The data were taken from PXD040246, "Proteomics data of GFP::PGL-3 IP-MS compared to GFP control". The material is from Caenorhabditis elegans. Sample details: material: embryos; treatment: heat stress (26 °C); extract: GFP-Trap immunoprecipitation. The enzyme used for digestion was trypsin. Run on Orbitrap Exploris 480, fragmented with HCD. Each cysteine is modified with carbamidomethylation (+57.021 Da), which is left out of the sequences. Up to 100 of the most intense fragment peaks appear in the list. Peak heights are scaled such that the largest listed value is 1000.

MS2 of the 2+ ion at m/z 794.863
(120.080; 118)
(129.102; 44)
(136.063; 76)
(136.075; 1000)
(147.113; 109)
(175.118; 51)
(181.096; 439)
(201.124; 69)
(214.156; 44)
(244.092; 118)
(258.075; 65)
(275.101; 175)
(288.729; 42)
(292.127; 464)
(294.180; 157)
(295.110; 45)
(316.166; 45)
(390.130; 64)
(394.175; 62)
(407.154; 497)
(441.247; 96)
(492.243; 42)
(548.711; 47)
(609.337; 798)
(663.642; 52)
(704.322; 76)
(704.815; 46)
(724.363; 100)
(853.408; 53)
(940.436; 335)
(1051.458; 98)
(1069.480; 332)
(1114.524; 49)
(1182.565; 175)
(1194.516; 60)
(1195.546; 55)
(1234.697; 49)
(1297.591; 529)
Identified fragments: 147.11 (y1); 294.18 (y2); 441.25 (y3); 609.34 (y5); 724.36 (y6); 853.41 (y7); 940.44 (y8); 1069.48 (y9); 1182.57 (y10); 1297.59 (y11); 292.13 (b2); 407.15 (b3); 129.10 (y1-H2O); 704.32 (y12-H2O(2+)); 704.82 (y12-NH3(2+)); 275.10 (b2-NH3); 390.13 (b3-NH3); 244.09 (QD internal); 316.17 (PAF internal); 120.08 (F immonium); 136.08 (Y immonium)
Top candidate: YQDLESEDPAFFK
Probability: 99%
Other possibilities: -
Mods: none; Calculated mass: 1587.7093 Da; Share of listed intensity explained: 80%; Backbone bonds with an ion: 10 of 12; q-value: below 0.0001; From protein: HECT-type E3 ubiquitin transferase (eel-1, U4PBY0); Location: 3954-3966; Taxon: Caenorhabditis elegans; Measured neutral mass: 1587.711 Da; Order not fixed by the main ion series: Y1-Q2, P9-A10